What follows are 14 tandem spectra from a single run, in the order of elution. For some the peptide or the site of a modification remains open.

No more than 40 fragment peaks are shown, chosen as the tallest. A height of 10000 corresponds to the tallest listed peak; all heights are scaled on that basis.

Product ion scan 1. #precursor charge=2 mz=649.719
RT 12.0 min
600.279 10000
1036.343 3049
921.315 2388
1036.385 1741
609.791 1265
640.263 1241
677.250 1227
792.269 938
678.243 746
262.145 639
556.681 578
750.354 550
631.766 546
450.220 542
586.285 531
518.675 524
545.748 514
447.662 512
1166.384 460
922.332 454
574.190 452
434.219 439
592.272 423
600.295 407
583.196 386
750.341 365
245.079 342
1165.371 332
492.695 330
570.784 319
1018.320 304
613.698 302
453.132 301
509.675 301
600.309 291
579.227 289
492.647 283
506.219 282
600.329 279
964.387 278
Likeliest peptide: NRYY(ph)DEDED, highly likely; alternatively NRY(ph)YDEDED, less likely
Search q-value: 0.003
Explained peaks under the best match:
600.279 10000 "unassigned"
1036.343 3049 "b7"
921.315 2388 "b6"
1036.385 1741 "unassigned"
609.791 1265 "unassigned"
640.263 1241 "unassigned"
677.250 1227 "b4"
792.269 938 "b5"
678.243 746 "unassigned"
262.145 639 "unassigned"
556.681 578 "unassigned"
750.354 550 "unassigned"
631.766 546 "unassigned"
450.220 542 "unassigned"
586.285 531 "unassigned"
518.675 524 "b7++"
545.748 514 "unassigned"
447.662 512 "unassigned"
1166.384 460 "y8-H2O"
922.332 454 "unassigned"
574.190 452 "b8-H2O++"
434.219 439 "b3"
592.272 423 "unassigned"
600.295 407 "unassigned"
583.196 386 "b8++"
750.341 365 "unassigned"
245.079 342 "y2-H2O"
1165.371 332 "b8"
492.695 330 "unassigned"
570.784 319 "unassigned"
1018.320 304 "b7-H2O"
613.698 302 "unassigned"
453.132 301 "unassigned"
509.675 301 "b7-H2O++"
600.309 291 "unassigned"
579.227 289 "unassigned"
492.647 283 "unassigned"
506.219 282 "unassigned"
600.329 279 "unassigned"
964.387 278 "unassigned"

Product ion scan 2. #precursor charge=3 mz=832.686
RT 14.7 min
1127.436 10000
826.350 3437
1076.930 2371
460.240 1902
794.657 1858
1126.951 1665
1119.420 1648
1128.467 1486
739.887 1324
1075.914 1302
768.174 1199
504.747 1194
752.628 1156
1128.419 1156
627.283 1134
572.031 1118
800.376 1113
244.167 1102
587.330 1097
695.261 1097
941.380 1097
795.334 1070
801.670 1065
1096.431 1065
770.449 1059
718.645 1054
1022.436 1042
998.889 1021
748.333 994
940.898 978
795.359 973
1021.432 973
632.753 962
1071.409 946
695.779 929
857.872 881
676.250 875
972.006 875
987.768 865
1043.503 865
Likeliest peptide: IKN(deam)GS(ph)NPETTTSGGC(cam)HSPEDTPK at M+1, less likely; alternatively IKNGSNPETTTSGGC(cam)HS(ph)PEDTPK at M+2, less likely; alternatively IKNGS(ph)N(deam)PETTTSGGC(cam)HSPEDTPK at M+1, less likely
Explained peaks under the best match:
1127.436 10000 "y21++"
826.350 3437 "prec-H2O+++"
1076.930 2371 "unassigned"
460.240 1902 "y4"
794.657 1858 "y22+++"
1126.951 1665 "unassigned"
1119.420 1648 "unassigned"
1128.467 1486 "unassigned"
739.887 1324 "unassigned"
1075.914 1302 "b20++"
768.174 1199 "unassigned"
504.747 1194 "unassigned"
752.628 1156 "unassigned"
1128.419 1156 "unassigned"
627.283 1134 "unassigned"
572.031 1118 "unassigned"
800.376 1113 "unassigned"
244.167 1102 "y2"
587.330 1097 "unassigned"
695.261 1097 "unassigned"
941.380 1097 "unassigned"
795.334 1070 "unassigned"
801.670 1065 "unassigned"
1096.431 1065 "unassigned"
770.449 1059 "unassigned"
718.645 1054 "unassigned"
1022.436 1042 "b9"
998.889 1021 "unassigned"
748.333 994 "unassigned"
940.898 978 "unassigned"
795.359 973 "unassigned"
1021.432 973 "unassigned"
632.753 962 "unassigned"
1071.409 946 "unassigned"
695.779 929 "unassigned"
857.872 881 "unassigned"
676.250 875 "unassigned"
972.006 875 "unassigned"
987.768 865 "unassigned"
1043.503 865 "unassigned"

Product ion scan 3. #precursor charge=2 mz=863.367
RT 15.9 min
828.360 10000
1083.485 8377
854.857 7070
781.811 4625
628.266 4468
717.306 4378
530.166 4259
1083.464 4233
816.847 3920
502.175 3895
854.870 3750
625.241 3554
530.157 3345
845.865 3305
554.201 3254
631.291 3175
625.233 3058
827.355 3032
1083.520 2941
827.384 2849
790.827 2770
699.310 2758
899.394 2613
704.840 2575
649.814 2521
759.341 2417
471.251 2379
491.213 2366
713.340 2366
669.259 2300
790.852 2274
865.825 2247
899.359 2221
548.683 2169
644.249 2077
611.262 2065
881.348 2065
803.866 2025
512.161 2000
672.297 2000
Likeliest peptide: YGQT(ph)LGQAQAHSQEQ, more likely than not; alternatively Y(ph)GQTLGQAQAHSQEQ, less likely
Explained peaks under the best match:
828.360 10000 "unassigned"
1083.485 8377 "y10"
854.857 7070 "prec-NH3++"
781.811 4625 "b14-NH3++"
628.266 4468 "y5"
717.306 4378 "b13-NH3++"
530.166 4259 "b4"
1083.464 4233 "unassigned"
816.847 3920 "unassigned"
502.175 3895 "unassigned"
854.870 3750 "unassigned"
625.241 3554 "b5-H2O"
530.157 3345 "unassigned"
845.865 3305 "unassigned"
554.201 3254 "unassigned"
631.291 3175 "unassigned"
625.233 3058 "unassigned"
827.355 3032 "y7"
1083.520 2941 "unassigned"
827.384 2849 "unassigned"
790.827 2770 "unassigned"
699.310 2758 "y6"
899.394 2613 "unassigned"
704.840 2575 "unassigned"
649.814 2521 "unassigned"
759.341 2417 "unassigned"
471.251 2379 "unassigned"
491.213 2366 "y4"
713.340 2366 "unassigned"
669.259 2300 "unassigned"
790.852 2274 "unassigned"
865.825 2247 "unassigned"
899.359 2221 "b8"
548.683 2169 "unassigned"
644.249 2077 "unassigned"
611.262 2065 "unassigned"
881.348 2065 "b8-H2O"
803.866 2025 "unassigned"
512.161 2000 "b4-H2O"
672.297 2000 "unassigned"

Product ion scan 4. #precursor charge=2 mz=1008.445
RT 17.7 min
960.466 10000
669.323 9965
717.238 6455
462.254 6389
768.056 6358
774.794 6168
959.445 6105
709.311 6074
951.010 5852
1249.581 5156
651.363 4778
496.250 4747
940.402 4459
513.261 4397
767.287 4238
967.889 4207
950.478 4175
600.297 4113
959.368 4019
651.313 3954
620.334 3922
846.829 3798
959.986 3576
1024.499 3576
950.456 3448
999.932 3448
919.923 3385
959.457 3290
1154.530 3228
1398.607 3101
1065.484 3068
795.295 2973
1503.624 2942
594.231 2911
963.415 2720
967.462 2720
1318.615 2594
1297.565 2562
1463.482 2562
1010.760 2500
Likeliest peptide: PTQSVSS(ph)PEATSGSTGSVEK, more likely than not
Explained peaks:
960.466 10000 "unassigned"
669.323 9965 "b7-H3PO4"
717.238 6455 "unassigned"
462.254 6389 "y4"
768.056 6358 "unassigned"
774.794 6168 "unassigned"
959.445 6105 "unassigned"
709.311 6074 "unassigned"
951.010 5852 "unassigned"
1249.581 5156 "y13"
651.363 4778 "unassigned"
496.250 4747 "b5-NH3"
940.402 4459 "unassigned"
513.261 4397 "b5"
767.287 4238 "b7"
967.889 4207 "unassigned"
950.478 4175 "unassigned"
600.297 4113 "b6"
959.368 4019 "unassigned"
651.313 3954 "unassigned"
620.334 3922 "y6"
846.829 3798 "unassigned"
959.986 3576 "unassigned"
1024.499 3576 "unassigned"
950.456 3448 "unassigned"
999.932 3448 "prec-NH3++"
919.923 3385 "unassigned"
959.457 3290 "prec-H3PO4++"
1154.530 3228 "b12-H3PO4"
1398.607 3101 "unassigned"
1065.484 3068 "unassigned"
795.295 2973 "unassigned"
1503.624 2942 "y15"
594.231 2911 "unassigned"
963.415 2720 "unassigned"
967.462 2720 "unassigned"
1318.615 2594 "y14-H3PO4"
1297.565 2562 "unassigned"
1463.482 2562 "unassigned"
1010.760 2500 "unassigned"

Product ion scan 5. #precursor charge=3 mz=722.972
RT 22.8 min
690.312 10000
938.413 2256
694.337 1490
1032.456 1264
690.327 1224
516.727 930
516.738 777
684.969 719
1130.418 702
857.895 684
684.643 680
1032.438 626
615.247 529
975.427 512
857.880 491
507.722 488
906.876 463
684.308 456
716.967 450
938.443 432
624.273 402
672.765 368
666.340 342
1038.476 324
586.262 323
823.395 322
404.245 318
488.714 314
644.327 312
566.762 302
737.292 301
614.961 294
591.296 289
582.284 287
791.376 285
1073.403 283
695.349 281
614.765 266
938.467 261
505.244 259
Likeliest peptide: unidentified

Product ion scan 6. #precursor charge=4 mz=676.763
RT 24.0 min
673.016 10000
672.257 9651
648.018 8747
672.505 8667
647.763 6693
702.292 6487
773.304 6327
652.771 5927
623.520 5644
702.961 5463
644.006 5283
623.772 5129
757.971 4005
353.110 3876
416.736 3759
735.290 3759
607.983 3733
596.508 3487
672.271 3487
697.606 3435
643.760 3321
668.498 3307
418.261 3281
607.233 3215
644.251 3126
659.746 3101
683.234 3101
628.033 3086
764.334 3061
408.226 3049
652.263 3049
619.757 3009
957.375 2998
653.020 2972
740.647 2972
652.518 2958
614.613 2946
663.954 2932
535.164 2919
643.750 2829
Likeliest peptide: no peptide assigned

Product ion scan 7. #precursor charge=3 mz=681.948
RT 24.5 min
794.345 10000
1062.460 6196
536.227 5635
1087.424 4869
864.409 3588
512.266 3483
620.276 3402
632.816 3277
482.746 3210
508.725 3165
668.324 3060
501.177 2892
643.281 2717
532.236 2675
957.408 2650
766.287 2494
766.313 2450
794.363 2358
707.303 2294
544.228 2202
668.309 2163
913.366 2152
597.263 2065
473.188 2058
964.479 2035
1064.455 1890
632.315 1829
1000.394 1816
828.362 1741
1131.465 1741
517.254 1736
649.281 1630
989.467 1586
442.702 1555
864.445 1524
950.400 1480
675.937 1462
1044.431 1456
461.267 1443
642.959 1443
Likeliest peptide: GRENYSSYSSFSS(ph)PHMK, highly likely; alternatively GRENYSSYSSFS(ph)SPHMK, less likely
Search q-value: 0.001
Explained peaks under the best match:
794.345 10000 "b7"
1062.460 6196 "unassigned"
536.227 5635 "unassigned"
1087.424 4869 "y9"
864.409 3588 "unassigned"
512.266 3483 "y4"
620.276 3402 "b5"
632.816 3277 "unassigned"
482.746 3210 "unassigned"
508.725 3165 "unassigned"
668.324 3060 "y6-H3PO4"
501.177 2892 "unassigned"
643.281 2717 "unassigned"
532.236 2675 "unassigned"
957.408 2650 "b8"
766.287 2494 "y6"
766.313 2450 "b14-H3PO4++"
794.363 2358 "unassigned"
707.303 2294 "b6"
544.228 2202 "y9++"
668.309 2163 "unassigned"
913.366 2152 "y7"
597.263 2065 "unassigned"
473.188 2058 "unassigned"
964.479 2035 "unassigned"
1064.455 1890 "unassigned"
632.315 1829 "unassigned"
1000.394 1816 "y8"
828.362 1741 "unassigned"
1131.465 1741 "b10"
517.254 1736 "unassigned"
649.281 1630 "prec-H3PO4+++"
989.467 1586 "y9-H3PO4"
442.702 1555 "unassigned"
864.445 1524 "unassigned"
950.400 1480 "unassigned"
675.937 1462 "prec-H2O+++"
1044.431 1456 "b9"
461.267 1443 "unassigned"
642.959 1443 "unassigned"

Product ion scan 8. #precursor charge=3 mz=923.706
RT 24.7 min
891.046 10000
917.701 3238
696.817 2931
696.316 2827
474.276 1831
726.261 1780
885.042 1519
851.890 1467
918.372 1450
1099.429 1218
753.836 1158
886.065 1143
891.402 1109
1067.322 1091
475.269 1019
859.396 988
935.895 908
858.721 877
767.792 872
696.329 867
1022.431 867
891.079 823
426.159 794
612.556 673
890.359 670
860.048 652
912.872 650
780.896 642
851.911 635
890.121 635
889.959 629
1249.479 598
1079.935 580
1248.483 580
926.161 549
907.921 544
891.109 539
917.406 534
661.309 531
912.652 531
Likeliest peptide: TRS(ph)WDSSS(ph)PVDRPEPEAAS(ph)PTTR, about even; alternatively T(ph)RSWDSSS(ph)PVDRPEPEAAS(ph)PTTR, less likely; alternatively TRS(ph)WDS(ph)SSPVDRPEPEAAS(ph)PTTR, less likely
Explained peaks under the best match:
891.046 10000 "prec-H3PO4+++"
917.701 3238 "prec-H2O+++"
696.817 2931 "y12++ isotope"
696.316 2827 "y12++"
474.276 1831 "y4"
726.261 1780 "b5"
885.042 1519 "unassigned"
851.890 1467 "y15++"
918.372 1450 "unassigned"
1099.429 1218 "b19-H3PO4++"
753.836 1158 "y13++"
886.065 1143 "unassigned"
891.402 1109 "unassigned"
1067.322 1091 "b8"
475.269 1019 "unassigned"
859.396 988 "unassigned"
935.895 908 "unassigned"
858.721 877 "unassigned"
767.792 872 "b12++"
696.329 867 "unassigned"
1022.431 867 "y18++"
891.079 823 "unassigned"
426.159 794 "unassigned"
612.556 673 "unassigned"
890.359 670 "unassigned"
860.048 652 "unassigned"
912.872 650 "unassigned"
780.896 642 "unassigned"
851.911 635 "unassigned"
890.121 635 "unassigned"
889.959 629 "unassigned"
1249.479 598 "unassigned"
1079.935 580 "y19++"
1248.483 580 "unassigned"
926.161 549 "unassigned"
907.921 544 "unassigned"
891.109 539 "unassigned"
917.406 534 "unassigned"
661.309 531 "unassigned"
912.652 531 "unassigned"

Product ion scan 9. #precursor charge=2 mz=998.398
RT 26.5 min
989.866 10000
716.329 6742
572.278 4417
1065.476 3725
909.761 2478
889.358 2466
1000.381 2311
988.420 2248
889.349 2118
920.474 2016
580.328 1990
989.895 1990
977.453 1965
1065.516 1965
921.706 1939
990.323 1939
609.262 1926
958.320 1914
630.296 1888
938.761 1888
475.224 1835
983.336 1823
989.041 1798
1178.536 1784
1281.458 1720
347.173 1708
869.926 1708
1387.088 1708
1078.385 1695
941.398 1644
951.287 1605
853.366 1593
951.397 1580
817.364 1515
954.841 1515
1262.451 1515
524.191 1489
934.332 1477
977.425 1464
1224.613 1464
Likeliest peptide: SMGVYGQES(ph)GGFSGPGENR, about even
Explained peaks:
989.866 10000 "unassigned"
716.329 6742 "y7"
572.278 4417 "y5"
1065.476 3725 "unassigned"
909.761 2478 "unassigned"
889.358 2466 "y17++"
1000.381 2311 "unassigned"
988.420 2248 "unassigned"
889.349 2118 "unassigned"
920.474 2016 "unassigned"
580.328 1990 "unassigned"
989.895 1990 "unassigned"
977.453 1965 "unassigned"
1065.516 1965 "unassigned"
921.706 1939 "unassigned"
990.323 1939 "unassigned"
609.262 1926 "unassigned"
958.320 1914 "unassigned"
630.296 1888 "unassigned"
938.761 1888 "unassigned"
475.224 1835 "y4"
983.336 1823 "unassigned"
989.041 1798 "unassigned"
1178.536 1784 "unassigned"
1281.458 1720 "unassigned"
347.173 1708 "unassigned"
869.926 1708 "unassigned"
1387.088 1708 "unassigned"
1078.385 1695 "unassigned"
941.398 1644 "unassigned"
951.287 1605 "unassigned"
853.366 1593 "unassigned"
951.397 1580 "unassigned"
817.364 1515 "unassigned"
954.841 1515 "unassigned"
1262.451 1515 "b12-H2O"
524.191 1489 "unassigned"
934.332 1477 "unassigned"
977.425 1464 "unassigned"
1224.613 1464 "unassigned"

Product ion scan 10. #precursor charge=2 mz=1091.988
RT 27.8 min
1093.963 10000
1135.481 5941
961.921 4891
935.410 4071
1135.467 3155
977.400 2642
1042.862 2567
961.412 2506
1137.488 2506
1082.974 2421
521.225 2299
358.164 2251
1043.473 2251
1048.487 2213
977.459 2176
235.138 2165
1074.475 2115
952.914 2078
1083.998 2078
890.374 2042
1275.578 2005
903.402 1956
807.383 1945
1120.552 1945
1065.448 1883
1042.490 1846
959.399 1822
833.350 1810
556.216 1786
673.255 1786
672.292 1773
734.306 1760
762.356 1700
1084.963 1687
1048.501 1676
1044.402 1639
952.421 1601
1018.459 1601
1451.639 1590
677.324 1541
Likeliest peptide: YVTQGQEEIASSGTSY(ph)LNR, about even
Explained peaks:
1093.963 10000 "unassigned"
1135.481 5941 "y10"
961.921 4891 "unassigned"
935.410 4071 "b8"
1135.467 3155 "unassigned"
977.400 2642 "y8"
1042.862 2567 "unassigned"
961.412 2506 "unassigned"
1137.488 2506 "unassigned"
1082.974 2421 "prec-H2O++"
521.225 2299 "unassigned"
358.164 2251 "unassigned"
1043.473 2251 "unassigned"
1048.487 2213 "unassigned"
977.459 2176 "unassigned"
235.138 2165 "unassigned"
1074.475 2115 "unassigned"
952.914 2078 "y17-NH3++ isotope"
1083.998 2078 "unassigned"
890.374 2042 "y7"
1275.578 2005 "b12-H2O"
903.402 1956 "unassigned"
807.383 1945 "unassigned"
1120.552 1945 "unassigned"
1065.448 1883 "unassigned"
1042.490 1846 "unassigned"
959.399 1822 "y8-H2O"
833.350 1810 "y6"
556.216 1786 "unassigned"
673.255 1786 "unassigned"
672.292 1773 "unassigned"
734.306 1760 "unassigned"
762.356 1700 "unassigned"
1084.963 1687 "unassigned"
1048.501 1676 "b9"
1044.402 1639 "unassigned"
952.421 1601 "y17-NH3++"
1018.459 1601 "unassigned"
1451.639 1590 "b14"
677.324 1541 "b6"

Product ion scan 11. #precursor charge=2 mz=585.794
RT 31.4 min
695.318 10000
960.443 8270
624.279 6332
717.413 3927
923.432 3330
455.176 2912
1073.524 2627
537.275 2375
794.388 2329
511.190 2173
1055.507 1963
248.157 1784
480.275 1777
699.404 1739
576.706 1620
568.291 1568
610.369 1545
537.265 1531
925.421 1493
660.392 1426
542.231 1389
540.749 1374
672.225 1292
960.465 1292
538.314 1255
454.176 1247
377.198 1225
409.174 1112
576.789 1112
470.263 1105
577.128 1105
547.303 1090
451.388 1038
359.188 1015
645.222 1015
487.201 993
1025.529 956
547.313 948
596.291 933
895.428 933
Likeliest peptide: PIY(ph)GLAVETK, almost certain
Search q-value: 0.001
Explained peaks:
695.318 10000 "b6"
960.443 8270 "y8"
624.279 6332 "b5"
717.413 3927 "y7"
923.432 3330 "b8"
455.176 2912 "unassigned"
1073.524 2627 "y9"
537.275 2375 "unassigned"
794.388 2329 "b7"
511.190 2173 "b4"
1055.507 1963 "y9-H2O"
248.157 1784 "y2"
480.275 1777 "unassigned"
699.404 1739 "y7-H2O"
576.706 1620 "unassigned"
568.291 1568 "unassigned"
610.369 1545 "unassigned"
537.265 1531 "y9++"
925.421 1493 "unassigned"
660.392 1426 "y6"
542.231 1389 "unassigned"
540.749 1374 "unassigned"
672.225 1292 "unassigned"
960.465 1292 "unassigned"
538.314 1255 "unassigned"
454.176 1247 "b3"
377.198 1225 "y3"
409.174 1112 "unassigned"
576.789 1112 "prec-H2O++"
470.263 1105 "unassigned"
577.128 1105 "unassigned"
547.303 1090 "unassigned"
451.388 1038 "unassigned"
359.188 1015 "y3-H2O"
645.222 1015 "unassigned"
487.201 993 "unassigned"
1025.529 956 "unassigned"
547.313 948 "y5"
596.291 933 "unassigned"
895.428 933 "a8"

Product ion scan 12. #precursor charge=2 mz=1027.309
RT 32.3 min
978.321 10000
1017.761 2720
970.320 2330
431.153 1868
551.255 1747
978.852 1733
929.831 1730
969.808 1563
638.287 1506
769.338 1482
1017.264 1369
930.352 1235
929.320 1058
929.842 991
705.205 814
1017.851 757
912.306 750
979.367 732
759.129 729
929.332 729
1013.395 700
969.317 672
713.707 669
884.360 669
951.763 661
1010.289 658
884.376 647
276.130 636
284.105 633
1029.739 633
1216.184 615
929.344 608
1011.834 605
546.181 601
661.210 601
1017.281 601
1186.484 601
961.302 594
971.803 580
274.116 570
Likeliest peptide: DWEDDS(ph)DEDM(ox)S(ph)NFDR at M+2, about even
Explained peaks:
978.321 10000 "unassigned"
1017.761 2720 "unassigned"
970.320 2330 "unassigned"
431.153 1868 "b3"
551.255 1747 "y4"
978.852 1733 "unassigned"
929.831 1730 "unassigned"
969.808 1563 "unassigned"
638.287 1506 "unassigned"
769.338 1482 "unassigned"
1017.264 1369 "unassigned"
930.352 1235 "unassigned"
929.320 1058 "unassigned"
929.842 991 "unassigned"
705.205 814 "unassigned"
1017.851 757 "unassigned"
912.306 750 "unassigned"
979.367 732 "unassigned"
759.129 729 "unassigned"
929.332 729 "unassigned"
1013.395 700 "unassigned"
969.317 672 "unassigned"
713.707 669 "unassigned"
884.360 669 "unassigned"
951.763 661 "unassigned"
1010.289 658 "unassigned"
884.376 647 "unassigned"
276.130 636 "unassigned"
284.105 633 "b2-H2O"
1029.739 633 "unassigned"
1216.184 615 "unassigned"
929.344 608 "unassigned"
1011.834 605 "unassigned"
546.181 601 "b4"
661.210 601 "b5"
1017.281 601 "prec-H2O++"
1186.484 601 "unassigned"
961.302 594 "unassigned"
971.803 580 "unassigned"
274.116 570 "a2"

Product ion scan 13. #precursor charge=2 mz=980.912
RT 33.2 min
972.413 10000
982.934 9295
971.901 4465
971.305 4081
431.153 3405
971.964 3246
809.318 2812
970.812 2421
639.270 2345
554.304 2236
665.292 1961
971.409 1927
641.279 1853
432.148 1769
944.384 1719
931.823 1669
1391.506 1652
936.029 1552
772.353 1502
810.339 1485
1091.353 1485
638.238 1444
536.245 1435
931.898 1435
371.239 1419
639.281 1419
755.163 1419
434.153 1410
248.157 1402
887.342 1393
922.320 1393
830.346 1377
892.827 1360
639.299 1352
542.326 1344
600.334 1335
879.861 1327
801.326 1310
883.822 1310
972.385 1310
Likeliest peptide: QITQVY(ph)GFYDEC(cam)QTK at M+1, less likely; alternatively QIT(ph)QVYGFYDEC(cam)QTK at M+1, less likely; alternatively QITQVYGFY(ph)DEC(cam)QTK at M+1, less likely
Explained peaks under the best match:
972.413 10000 "unassigned"
982.934 9295 "unassigned"
971.901 4465 "prec-NH3++"
971.305 4081 "unassigned"
431.153 3405 "unassigned"
971.964 3246 "unassigned"
809.318 2812 "y12++"
970.812 2421 "unassigned"
639.270 2345 "unassigned"
554.304 2236 "unassigned"
665.292 1961 "y5"
971.409 1927 "prec-H2O++"
641.279 1853 "unassigned"
432.148 1769 "unassigned"
944.384 1719 "unassigned"
931.823 1669 "unassigned"
1391.506 1652 "unassigned"
936.029 1552 "unassigned"
772.353 1502 "unassigned"
810.339 1485 "unassigned"
1091.353 1485 "unassigned"
638.238 1444 "unassigned"
536.245 1435 "y4"
931.898 1435 "unassigned"
371.239 1419 "unassigned"
639.281 1419 "unassigned"
755.163 1419 "unassigned"
434.153 1410 "unassigned"
248.157 1402 "y2"
887.342 1393 "unassigned"
922.320 1393 "unassigned"
830.346 1377 "unassigned"
892.827 1360 "unassigned"
639.299 1352 "unassigned"
542.326 1344 "unassigned"
600.334 1335 "unassigned"
879.861 1327 "unassigned"
801.326 1310 "unassigned"
883.822 1310 "unassigned"
972.385 1310 "unassigned"

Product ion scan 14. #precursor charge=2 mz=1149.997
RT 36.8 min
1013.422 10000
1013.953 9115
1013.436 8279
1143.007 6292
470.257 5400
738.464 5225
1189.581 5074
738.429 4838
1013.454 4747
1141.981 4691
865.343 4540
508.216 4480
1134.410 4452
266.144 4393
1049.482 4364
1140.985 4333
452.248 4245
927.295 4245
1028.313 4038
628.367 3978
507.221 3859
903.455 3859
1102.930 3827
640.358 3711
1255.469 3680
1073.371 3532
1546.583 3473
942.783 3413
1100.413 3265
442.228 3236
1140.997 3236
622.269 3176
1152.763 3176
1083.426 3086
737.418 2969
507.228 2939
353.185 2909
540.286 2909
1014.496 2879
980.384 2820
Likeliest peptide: SSVPVSVVSDSY(ph)DIYNAC(cam)EK, less likely; alternatively SSVPVSVVSDSYDIY(ph)NAC(cam)EK, less likely
Explained peaks under the best match:
1013.422 10000 "unassigned"
1013.953 9115 "unassigned"
1013.436 8279 "y17++"
1143.007 6292 "unassigned"
470.257 5400 "b5"
738.464 5225 "unassigned"
1189.581 5074 "unassigned"
738.429 4838 "unassigned"
1013.454 4747 "unassigned"
1141.981 4691 "unassigned"
865.343 4540 "unassigned"
508.216 4480 "unassigned"
1134.410 4452 "unassigned"
266.144 4393 "unassigned"
1049.482 4364 "unassigned"
1140.985 4333 "prec-H2O++"
452.248 4245 "b5-H2O"
927.295 4245 "unassigned"
1028.313 4038 "unassigned"
628.367 3978 "unassigned"
507.221 3859 "y4"
903.455 3859 "unassigned"
1102.930 3827 "unassigned"
640.358 3711 "unassigned"
1255.469 3680 "y9"
1073.371 3532 "unassigned"
1546.583 3473 "unassigned"
942.783 3413 "unassigned"
1100.413 3265 "unassigned"
442.228 3236 "unassigned"
1140.997 3236 "unassigned"
622.269 3176 "unassigned"
1152.763 3176 "unassigned"
1083.426 3086 "unassigned"
737.418 2969 "b8-H2O"
507.228 2939 "unassigned"
353.185 2909 "b4-H2O"
540.286 2909 "unassigned"
1014.496 2879 "unassigned"
980.384 2820 "unassigned"

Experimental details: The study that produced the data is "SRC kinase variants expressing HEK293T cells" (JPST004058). The sample originates from Homo sapiens. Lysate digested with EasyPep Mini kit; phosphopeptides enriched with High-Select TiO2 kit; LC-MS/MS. Protein digestion was performed with trypsin.